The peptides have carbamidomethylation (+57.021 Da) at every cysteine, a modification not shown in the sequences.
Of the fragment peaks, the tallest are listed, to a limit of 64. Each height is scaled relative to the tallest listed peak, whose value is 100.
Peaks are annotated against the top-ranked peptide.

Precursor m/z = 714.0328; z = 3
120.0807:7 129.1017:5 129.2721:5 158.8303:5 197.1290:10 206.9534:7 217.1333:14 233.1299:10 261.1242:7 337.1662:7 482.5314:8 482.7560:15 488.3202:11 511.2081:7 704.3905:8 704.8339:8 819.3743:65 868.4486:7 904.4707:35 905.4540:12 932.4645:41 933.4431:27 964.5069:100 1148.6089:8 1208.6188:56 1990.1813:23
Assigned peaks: 120.0807 immonium F, 233.1299 PY-CO internal, 261.1242 PY internal, 482.7560 y8(2+), 488.3202 y4, 704.3905 y6, 819.3743 b8, 932.4645 b9, 964.5069 y8, 1208.6188 y10
Candidate peptides:
#1 RYSGPNSGLPFPYSESLIR (confidence 90%)
PTMs: none
Theoretical neutral mass: 2139.0749 Da
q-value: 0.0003
Protein: Digestive cysteine proteinase 2 (LOC113494464, A0A7E5VJZ2)
Position in protein: 311-329
Protein's organism: Trichoplusia ni

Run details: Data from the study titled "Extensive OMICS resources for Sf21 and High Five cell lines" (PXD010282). Species listed for the study: Spodoptera frugiperda and Trichoplusia ni. The sample: strain: High Five; material: cells; extract: tryptic peptides, high pH reversed-phase prefractionated; method: MaxQuant Andromeda peak list, HCD FTMS. Digestion of the proteins employed trypsin. Fragments with a clear isotope pattern were recalculated as singly charged ions.